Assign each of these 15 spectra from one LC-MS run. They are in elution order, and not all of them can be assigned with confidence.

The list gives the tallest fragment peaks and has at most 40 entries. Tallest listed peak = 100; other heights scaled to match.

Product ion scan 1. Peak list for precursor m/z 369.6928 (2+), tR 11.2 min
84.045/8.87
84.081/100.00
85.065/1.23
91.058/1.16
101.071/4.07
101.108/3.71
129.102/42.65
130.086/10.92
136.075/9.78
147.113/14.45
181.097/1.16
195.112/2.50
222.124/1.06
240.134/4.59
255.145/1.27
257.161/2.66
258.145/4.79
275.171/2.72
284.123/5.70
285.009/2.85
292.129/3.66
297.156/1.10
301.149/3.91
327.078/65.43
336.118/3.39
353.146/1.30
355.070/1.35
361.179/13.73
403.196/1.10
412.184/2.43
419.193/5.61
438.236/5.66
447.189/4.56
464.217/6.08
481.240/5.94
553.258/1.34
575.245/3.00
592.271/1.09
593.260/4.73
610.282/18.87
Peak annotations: 147.113 [y1]; 553.258 [y5]; 610.282 [y6]; 592.271 [b6]; 129.102 [y1-H2O]; 130.086 [y1-NH3]; 301.149 [y3-H2O]; 593.260 [y6-NH3]; 403.196 [b4-NH3]; 575.245 [b6-NH3]; 101.108 [a1]; 361.179 [precursor-NH3^2]; 292.129 [int GYA]; 84.081 [K-NH3 immonium]; 136.075 [Y immonium]
Peptide call: KGYAGDK (prob. 55%)

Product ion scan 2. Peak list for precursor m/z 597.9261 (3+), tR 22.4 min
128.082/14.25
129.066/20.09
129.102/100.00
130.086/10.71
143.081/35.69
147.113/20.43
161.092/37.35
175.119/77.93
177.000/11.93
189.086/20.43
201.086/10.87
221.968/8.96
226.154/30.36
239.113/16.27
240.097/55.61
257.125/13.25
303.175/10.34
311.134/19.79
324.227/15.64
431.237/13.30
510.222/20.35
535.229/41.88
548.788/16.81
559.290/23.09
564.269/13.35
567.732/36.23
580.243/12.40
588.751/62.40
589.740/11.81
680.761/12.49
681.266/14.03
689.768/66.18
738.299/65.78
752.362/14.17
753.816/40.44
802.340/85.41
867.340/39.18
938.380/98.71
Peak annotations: no assignments
Peptide call: no reliable match

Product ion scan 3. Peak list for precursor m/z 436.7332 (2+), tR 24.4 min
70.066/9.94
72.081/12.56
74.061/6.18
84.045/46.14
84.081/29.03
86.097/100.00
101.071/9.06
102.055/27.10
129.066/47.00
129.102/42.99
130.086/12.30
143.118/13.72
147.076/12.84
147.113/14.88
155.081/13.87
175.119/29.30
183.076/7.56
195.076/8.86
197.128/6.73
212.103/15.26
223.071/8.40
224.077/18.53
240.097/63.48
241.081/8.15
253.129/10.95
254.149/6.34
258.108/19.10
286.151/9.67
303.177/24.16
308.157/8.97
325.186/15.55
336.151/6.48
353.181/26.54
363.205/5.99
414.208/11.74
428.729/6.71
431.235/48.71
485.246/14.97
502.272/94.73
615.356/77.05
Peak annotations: 175.119 [y1]; 303.177 [y2]; 431.235 [y3]; 502.272 [y4]; 615.356 [y5]; 258.108 [b2]; 286.151 [y2-NH3]; 414.208 [y3-NH3]; 485.246 [y4-NH3]; 240.097 [b2-H2O]; 241.081 [b2-NH3]; 353.181 [b3-H2O]; 102.055 [a1]; 84.045 [E-H2O immonium]; 86.097 [L/I immonium]; 101.071 [Q immonium]
Peptide call: EQLAQQR (prob. 90%)

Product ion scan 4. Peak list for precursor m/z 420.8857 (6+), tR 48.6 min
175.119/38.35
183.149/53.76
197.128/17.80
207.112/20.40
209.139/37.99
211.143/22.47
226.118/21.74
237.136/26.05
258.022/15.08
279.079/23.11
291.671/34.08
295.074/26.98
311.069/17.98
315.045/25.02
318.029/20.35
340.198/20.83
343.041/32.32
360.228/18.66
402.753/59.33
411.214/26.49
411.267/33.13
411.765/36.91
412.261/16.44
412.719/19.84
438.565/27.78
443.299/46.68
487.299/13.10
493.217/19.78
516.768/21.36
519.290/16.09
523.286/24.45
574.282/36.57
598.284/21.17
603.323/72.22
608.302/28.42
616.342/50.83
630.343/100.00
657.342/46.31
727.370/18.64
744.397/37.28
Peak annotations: no assignments
Peptide call: unknown

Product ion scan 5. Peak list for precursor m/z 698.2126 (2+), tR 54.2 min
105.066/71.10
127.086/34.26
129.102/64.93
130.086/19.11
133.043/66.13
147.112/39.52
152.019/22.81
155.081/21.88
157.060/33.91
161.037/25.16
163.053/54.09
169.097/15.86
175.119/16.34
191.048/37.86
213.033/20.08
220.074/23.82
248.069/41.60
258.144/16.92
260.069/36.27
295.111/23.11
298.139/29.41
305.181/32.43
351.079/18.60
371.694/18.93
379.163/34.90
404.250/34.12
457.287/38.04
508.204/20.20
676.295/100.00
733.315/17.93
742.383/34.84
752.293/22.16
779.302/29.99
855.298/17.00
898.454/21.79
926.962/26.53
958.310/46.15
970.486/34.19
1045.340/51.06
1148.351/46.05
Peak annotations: no assignments
Peptide call: unknown

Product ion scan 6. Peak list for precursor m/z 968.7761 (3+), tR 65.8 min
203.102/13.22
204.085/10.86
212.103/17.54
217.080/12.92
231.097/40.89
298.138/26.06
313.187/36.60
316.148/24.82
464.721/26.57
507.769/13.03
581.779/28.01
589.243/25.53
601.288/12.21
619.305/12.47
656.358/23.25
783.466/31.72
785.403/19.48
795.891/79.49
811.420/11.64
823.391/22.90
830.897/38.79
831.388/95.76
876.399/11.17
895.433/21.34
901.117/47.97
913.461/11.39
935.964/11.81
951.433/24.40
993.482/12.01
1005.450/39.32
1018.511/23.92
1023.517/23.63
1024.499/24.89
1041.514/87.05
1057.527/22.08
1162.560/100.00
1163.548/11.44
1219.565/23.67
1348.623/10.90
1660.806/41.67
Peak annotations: no assignments
Peptide call: unidentified

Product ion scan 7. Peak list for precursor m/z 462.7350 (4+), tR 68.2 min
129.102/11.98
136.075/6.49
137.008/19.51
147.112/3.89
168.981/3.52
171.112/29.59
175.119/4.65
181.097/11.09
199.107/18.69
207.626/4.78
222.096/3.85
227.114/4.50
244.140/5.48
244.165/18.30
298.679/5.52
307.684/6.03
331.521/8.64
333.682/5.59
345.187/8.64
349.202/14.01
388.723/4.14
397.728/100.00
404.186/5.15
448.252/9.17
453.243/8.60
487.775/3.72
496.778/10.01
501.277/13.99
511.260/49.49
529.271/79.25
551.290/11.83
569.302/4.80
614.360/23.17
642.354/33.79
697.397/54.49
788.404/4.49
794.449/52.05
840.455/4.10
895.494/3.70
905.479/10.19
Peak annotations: no assignments
Peptide call: none found

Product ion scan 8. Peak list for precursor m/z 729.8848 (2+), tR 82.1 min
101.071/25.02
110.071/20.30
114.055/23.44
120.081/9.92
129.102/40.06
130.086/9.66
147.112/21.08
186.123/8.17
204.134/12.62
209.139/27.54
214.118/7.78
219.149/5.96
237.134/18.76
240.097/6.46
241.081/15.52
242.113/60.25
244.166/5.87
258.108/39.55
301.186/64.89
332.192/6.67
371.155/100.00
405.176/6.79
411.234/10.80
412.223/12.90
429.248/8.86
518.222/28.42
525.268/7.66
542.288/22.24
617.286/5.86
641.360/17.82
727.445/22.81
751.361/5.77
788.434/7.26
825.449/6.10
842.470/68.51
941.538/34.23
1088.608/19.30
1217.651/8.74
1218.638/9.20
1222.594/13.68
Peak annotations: 147.112 [y1]; 332.192 [y3]; 941.538 [y9]; 518.222 [b5]; 129.102 [y1-H2O]; 130.086 [y1-NH3]; 101.071 [Q immonium]
Peptide call: EMLSGSQAPLLGQK (prob. 30%) / APRGGLSKDSGTQGK (prob. 25%)
Another sequence also explains some of the peaks.

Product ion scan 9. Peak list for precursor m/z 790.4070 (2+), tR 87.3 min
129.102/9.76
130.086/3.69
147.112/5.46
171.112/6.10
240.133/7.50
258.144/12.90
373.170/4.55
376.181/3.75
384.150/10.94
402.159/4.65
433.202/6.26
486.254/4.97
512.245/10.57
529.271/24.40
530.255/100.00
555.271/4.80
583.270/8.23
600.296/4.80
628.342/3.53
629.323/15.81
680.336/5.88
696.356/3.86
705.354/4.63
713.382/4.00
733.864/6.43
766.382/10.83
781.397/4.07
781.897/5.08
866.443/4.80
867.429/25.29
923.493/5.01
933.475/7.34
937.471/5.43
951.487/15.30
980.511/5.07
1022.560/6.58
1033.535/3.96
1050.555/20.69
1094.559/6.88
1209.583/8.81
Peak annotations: no assignments
Peptide call: no confident match
Seems to contain ions of: IGSLDNITHVPGGGNK/2 at m/z 789.92, with 147.112 [y1]; 171.112 [b2]; 258.144 [b3]; 486.254 [b5]; 529.271 [y6]; 600.296 [b6]; 628.342 [y7]; 713.382 [b7]; 866.443 [y9]; 951.487 [b9]; 1050.555 [b10]

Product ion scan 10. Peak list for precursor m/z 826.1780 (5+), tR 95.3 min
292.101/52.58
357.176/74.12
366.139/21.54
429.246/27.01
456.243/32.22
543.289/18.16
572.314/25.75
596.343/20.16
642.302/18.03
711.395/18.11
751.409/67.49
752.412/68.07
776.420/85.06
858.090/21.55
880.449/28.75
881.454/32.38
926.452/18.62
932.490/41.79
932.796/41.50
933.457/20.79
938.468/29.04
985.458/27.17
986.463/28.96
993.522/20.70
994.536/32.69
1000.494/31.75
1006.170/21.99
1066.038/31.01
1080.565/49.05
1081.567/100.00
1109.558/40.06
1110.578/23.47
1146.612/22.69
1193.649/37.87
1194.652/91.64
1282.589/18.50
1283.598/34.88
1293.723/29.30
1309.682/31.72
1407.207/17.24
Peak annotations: no assignments
Peptide call: none found
Seems to contain ions of: SAGKYDVYLINPQGK/2 at m/z 826.94, with 429.246 [y4]; 543.289 [y5]; 1110.578 [b10]; 1146.612 [y10]; 1309.682 [y11]

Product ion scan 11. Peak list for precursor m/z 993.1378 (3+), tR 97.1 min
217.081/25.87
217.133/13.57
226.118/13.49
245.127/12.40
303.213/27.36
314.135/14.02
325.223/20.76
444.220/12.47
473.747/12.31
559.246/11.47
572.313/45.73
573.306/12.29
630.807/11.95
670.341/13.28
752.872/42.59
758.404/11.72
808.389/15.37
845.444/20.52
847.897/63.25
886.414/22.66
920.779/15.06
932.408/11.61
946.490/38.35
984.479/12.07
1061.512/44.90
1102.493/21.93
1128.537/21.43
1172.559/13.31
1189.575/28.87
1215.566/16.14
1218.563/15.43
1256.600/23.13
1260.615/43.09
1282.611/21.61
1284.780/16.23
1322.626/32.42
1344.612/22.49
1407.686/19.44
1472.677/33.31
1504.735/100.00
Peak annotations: no assignments
Peptide call: no confident match
Seems to contain ions of: SEPVKEESSELEQPFAQDTSSVGPDRK/3 at m/z 992.81, with 217.081 [b2]; 303.213 [y2]; 314.135 [b3]; 572.313 [y5]; 670.341 [b6]; 845.444 [y8]; 886.414 [b8]; 946.490 [y9]; 1102.493 [b10]; 1189.575 [y11]; 1215.566 [b11]; 1260.615 [y12]; 1344.612 [b12]; 1407.686 [y13]; 1472.677 [b13]; 1504.735 [y14]

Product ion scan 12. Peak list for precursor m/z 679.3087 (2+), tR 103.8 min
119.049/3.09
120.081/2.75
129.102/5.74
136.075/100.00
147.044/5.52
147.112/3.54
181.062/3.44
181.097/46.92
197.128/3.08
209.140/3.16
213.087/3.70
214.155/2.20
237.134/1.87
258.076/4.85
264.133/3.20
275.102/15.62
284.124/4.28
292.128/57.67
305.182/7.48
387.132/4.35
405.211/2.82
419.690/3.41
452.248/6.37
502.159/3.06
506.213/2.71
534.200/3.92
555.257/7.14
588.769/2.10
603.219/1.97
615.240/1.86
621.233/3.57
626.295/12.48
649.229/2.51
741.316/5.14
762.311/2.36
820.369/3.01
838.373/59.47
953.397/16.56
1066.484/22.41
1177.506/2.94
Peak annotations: no assignments
Peptide call: no reliable match

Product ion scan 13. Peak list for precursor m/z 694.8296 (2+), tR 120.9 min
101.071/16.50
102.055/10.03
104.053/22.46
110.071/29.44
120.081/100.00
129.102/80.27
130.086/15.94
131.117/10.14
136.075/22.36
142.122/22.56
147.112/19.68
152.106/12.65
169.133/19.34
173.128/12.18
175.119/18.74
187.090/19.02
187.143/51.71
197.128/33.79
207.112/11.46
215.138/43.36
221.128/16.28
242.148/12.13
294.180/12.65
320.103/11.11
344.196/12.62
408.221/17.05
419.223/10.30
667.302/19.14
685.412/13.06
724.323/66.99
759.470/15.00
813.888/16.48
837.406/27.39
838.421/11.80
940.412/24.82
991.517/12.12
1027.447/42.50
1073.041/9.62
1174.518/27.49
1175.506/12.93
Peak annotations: no assignments
Peptide call: no peptide assigned

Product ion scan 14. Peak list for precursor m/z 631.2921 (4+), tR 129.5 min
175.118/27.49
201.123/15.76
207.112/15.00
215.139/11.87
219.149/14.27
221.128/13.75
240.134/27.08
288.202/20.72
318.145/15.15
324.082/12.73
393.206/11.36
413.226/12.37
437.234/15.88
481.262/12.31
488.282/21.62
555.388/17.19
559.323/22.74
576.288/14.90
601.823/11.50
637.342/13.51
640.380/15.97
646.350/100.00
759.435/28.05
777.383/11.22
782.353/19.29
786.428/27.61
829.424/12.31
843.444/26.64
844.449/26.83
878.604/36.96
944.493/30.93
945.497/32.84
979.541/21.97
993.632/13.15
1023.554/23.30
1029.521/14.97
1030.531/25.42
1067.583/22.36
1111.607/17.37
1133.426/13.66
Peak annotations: no assignments
Peptide call: no reliable match

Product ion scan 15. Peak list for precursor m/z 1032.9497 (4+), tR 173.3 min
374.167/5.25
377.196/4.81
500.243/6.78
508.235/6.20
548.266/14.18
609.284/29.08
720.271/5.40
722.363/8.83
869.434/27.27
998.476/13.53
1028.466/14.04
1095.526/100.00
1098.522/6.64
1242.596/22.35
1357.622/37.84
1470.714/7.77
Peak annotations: no assignments
Peptide call: not identified

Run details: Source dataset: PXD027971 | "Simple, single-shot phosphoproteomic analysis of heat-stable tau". Organisms in this study: Macaca mulatta and Rattus norvegicus. Heat-stable (boiled, high salt, beta-mercaptoethanol) brain lysate; DTT or TCEP reduction, iodoacetamide alkylation, trypsin digestion, C18 desalting; total or TiO2-enriched phosphopeptides; nanoAcquity C18 140 min gradient, Q Exactive Plus, top-20 DDA HCD. Sample details: material: dorsolateral prefrontal cortex; time: 25.3 years of age; age group: aged; extract: heat-stable fraction, total lysate (unenriched). enzyme=trypsin.